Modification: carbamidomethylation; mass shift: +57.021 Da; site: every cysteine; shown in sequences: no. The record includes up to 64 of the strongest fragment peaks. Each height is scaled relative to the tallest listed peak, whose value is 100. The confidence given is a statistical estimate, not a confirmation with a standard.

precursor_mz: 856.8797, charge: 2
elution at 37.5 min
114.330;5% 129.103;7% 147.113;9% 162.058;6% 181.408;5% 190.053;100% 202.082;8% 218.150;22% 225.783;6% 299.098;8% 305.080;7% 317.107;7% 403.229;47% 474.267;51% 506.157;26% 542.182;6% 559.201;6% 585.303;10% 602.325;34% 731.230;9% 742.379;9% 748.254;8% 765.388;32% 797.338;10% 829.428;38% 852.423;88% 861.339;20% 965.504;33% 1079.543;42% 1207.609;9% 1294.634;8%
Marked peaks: 147.113 [y1 +K], 218.150 [y2 +A], 403.229 [y4 +GQ], 474.267 [y5 +A], 602.325 [y6 +Q], 765.388 [y7 +Y], 852.423 [y8 +S], 965.504 [y9 +L], 1079.543 [y10 +N], 1207.609 [y11 +Q], 1294.634 [y12 +S], 190.053 [b1 +(ac)-M(ox)], 305.080 [b2 +D], 506.157 [b4 +NS], 748.254 [b6 +QN], 861.339 [b7 +L], 129.103 [y1-18], 585.303 [y6-17], 731.230 [b6-17], 797.338 [b7-64], 162.058 [a1], 202.082 [internal NS], 299.098 [internal DNS-18], 317.107 [internal DNS]
Proposed peptide: (ac)-M(ox)DNSQNLSYQAGQAK
Match confidence: 99%
Modifications: acetylation on the N-terminus and oxidation on M1; Chemical formula: C69H109N21O28S; Calculated monoisotopic mass: 1711.7472 Da; Precursor error: -1.4 ppm; Intensity explained: 89%; Stretches of unproven order: G12-Q13

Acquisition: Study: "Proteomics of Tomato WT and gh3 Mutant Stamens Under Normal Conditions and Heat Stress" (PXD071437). Sampled organism(s): Solanum lycopersicum. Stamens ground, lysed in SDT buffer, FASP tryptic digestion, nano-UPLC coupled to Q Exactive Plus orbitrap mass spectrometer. Experimental condition: strain: Micro-Tom; material: stamens from 10 mm floral buds. Enzyme: trypsin.